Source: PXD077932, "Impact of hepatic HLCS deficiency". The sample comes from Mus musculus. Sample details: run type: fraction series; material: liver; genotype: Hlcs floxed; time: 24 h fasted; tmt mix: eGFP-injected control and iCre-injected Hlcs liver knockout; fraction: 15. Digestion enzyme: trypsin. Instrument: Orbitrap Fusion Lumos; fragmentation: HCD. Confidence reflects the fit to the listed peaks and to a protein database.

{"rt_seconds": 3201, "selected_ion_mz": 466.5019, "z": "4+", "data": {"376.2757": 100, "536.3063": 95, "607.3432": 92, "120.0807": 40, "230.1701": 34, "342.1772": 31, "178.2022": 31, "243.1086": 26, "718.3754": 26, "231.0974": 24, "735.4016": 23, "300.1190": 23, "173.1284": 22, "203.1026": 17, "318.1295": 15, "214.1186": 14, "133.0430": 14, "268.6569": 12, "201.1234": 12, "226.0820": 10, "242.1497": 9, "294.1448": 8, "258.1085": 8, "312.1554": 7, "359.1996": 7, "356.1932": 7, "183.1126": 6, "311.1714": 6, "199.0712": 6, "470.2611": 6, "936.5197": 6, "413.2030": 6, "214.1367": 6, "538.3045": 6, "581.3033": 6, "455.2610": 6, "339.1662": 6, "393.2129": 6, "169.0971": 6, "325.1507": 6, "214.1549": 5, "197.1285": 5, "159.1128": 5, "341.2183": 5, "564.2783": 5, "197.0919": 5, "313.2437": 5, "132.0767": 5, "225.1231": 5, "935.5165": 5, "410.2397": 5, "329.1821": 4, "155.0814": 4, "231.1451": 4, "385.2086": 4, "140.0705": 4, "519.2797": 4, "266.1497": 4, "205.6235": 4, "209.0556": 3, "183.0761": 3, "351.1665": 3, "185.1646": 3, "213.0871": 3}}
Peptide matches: {"VNQIGSVTESLQAC[Carbamidomethyl]K[TMT6plex]": "more likely than not, 70%", "VNQIGSVTESIQAC[Carbamidomethyl]K[TMT6plex]": "less likely, 30%"}
Mass alone cannot separate the I and L versions.
Annotated peaks for the leading candidate: {"376.2757": "y1", "536.3063": "y2", "268.6569": "y2^2", "607.3432": "y3", "735.4016": "y4", "935.5165": "y6", "214.1186": "b2", "342.1772": "b3", "455.2610": "b4", "519.2797": "y2-17", "718.3754": "y4-17", "197.0919": "b2-17", "325.1507": "b3-17", "581.3033": "b6-18", "173.1284": "int. VT-28", "183.1126": "int. VT-18", "201.1234": "int. VT", "203.1026": "int. TE-28", "213.0871": "int. TE-18", "214.1549": "int. QI-28", "231.0974": "int. TE", "242.1497": "int. QI", "243.1086": "int. NQ", "300.1190": "int. TES-18", "311.1714": "int. SLQ-18", "318.1295": "int. TES", "329.1821": "int. SLQ", "356.1932": "int. NQI", "133.0430": "imm(C(cam))", "230.1701": "whole tag"}